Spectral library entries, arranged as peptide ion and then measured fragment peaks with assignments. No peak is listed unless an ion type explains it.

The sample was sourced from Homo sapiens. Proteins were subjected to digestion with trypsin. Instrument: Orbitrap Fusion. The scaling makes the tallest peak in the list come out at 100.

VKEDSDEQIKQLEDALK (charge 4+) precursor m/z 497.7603
129.10   100% y1-H2O
130.09   20% y1-NH3
147.11   40% y1
260.20   13% y2
331.23   18% y3
446.27   28% y4
472.78   18% y8++
584.35   17% y10-H2O++
584.84   39% y10-NH3++
674.31   16% b6
688.39   16% y6
816.44   15% y7
931.41   15% b8
Chance of being right: 99%